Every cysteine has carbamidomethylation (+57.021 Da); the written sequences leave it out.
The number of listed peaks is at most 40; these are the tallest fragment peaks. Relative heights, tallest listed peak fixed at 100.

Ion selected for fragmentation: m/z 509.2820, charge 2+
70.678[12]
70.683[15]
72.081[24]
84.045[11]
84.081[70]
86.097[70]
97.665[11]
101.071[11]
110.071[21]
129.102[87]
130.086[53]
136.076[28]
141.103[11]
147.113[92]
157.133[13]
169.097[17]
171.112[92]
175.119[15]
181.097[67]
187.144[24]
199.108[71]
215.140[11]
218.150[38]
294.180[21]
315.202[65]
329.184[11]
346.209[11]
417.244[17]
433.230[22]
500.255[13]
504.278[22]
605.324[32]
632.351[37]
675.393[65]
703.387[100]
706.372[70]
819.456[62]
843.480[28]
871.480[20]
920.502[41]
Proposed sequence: PTLTTSAQAK
Assignment confidence: very high, 99%
PTMs: none; Chemical formula: C43H76N12O16; Theoretical neutral mass: 1016.5502 Da; Error: -0.8 ppm; Intensity explained: 65%; Measured neutral mass: 1016.549 Da; Termini: one end was not made by the enzyme; Residues the ladder does not order: none
Peak labels:
70.678[12] "?"
70.683[15] "?"
72.081[24] "?"
84.045[11] "immonium Q-NH3"
84.081[70] "immonium K-NH3"
86.097[70] "immonium L/I"
97.665[11] "?"
101.071[11] "immonium Q"
110.071[21] "?"
129.102[87] "y1-H2O+"
130.086[53] "y1-NH3+"
136.076[28] "?"
141.103[11] "?"
147.113[92] "y1+"
157.133[13] "?"
169.097[17] "?"
171.112[92] "a2+"
175.119[15] "?"
181.097[67] "b2-H2O+"
187.144[24] "int(TL-CO)"
199.108[71] "b2+"
215.140[11] "int(TL)"
218.150[38] "y2+"
294.180[21] "b3-H2O+"
315.202[65] "?"
329.184[11] "y3-NH3+"
346.209[11] "y3+"
417.244[17] "y4+"
433.230[22] "?"
500.255[13] "?"
504.278[22] "y5+"
605.324[32] "y6+"
632.351[37] "?"
675.393[65] "?"
703.387[100] "?"
706.372[70] "y7+"
819.456[62] "y8+"
843.480[28] "?"
871.480[20] "?"
920.502[41] "y9+"

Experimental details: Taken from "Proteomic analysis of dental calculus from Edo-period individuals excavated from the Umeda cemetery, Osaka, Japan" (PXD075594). Sample conditions: organism: Homo sapiens; material: dental calculus (archaeological). Peptides were generated by digestion with trypsin. Which instrument and fragmentation? Q Exactive Plus and HCD.